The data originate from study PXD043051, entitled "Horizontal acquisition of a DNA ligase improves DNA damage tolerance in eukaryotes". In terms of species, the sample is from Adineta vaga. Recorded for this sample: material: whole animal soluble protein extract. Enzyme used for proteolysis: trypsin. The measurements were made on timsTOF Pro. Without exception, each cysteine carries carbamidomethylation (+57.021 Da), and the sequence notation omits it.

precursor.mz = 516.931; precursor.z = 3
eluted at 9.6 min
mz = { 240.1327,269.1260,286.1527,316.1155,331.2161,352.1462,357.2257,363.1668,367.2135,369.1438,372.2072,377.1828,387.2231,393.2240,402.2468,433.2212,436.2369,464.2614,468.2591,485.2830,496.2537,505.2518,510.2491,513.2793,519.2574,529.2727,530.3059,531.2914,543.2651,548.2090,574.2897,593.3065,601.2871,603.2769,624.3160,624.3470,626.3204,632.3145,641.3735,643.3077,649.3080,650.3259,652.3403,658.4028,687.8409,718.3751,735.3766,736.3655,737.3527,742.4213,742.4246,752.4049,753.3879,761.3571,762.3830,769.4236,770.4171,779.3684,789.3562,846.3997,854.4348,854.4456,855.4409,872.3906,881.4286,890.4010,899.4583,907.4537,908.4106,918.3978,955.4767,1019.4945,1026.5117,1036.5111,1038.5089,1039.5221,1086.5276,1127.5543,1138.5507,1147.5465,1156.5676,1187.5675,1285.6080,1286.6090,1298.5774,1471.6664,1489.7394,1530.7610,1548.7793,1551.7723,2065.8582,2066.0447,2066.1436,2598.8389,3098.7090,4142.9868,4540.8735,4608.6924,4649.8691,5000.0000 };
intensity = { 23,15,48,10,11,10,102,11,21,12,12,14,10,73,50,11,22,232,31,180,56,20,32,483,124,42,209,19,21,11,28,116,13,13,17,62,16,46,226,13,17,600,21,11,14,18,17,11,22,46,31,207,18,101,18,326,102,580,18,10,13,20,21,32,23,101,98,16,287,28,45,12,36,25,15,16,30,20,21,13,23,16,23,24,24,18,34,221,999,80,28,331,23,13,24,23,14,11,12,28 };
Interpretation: REVQKEEGEAFAR (confidence 0.99)
Bond coverage: 9 of 12
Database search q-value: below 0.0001
Measured neutral mass: 1547.771 Da
Explained peaks: y3 (393.2240) | y4 (464.2614) | y5 (593.3065) | y6 (650.3259) | y7 (779.3684) | y8 (908.4106) | y9 (1036.5111) | y11++ (632.3145) | b2 (286.1527) | b4 (513.2793) | b5 (641.3735) | b6 (770.4171) | b7 (899.4583) | b9++ (543.2651) | b10 (1156.5676) | b12++ (687.8409) | y7-H2O (761.3571) | y8-H2O (890.4010) | y9-NH3++ (510.2491) | y10-NH3 (1147.5465) | b2-NH3 (269.1260) | b3-H2O (367.2135) | b4-NH3 (496.2537) | b5-NH3 (624.3470) | b6-H2O (752.4049) | b6-NH3 (753.3879) | b10-H2O (1138.5507) | b11-H2O (1285.6080) | b11-NH3 (1286.6090) | b11-H2O++ (643.3077) | a3 (357.2257) | a4 (485.2830) | a6 (742.4213) | precursor (1548.7793) | EEG internal (316.1155)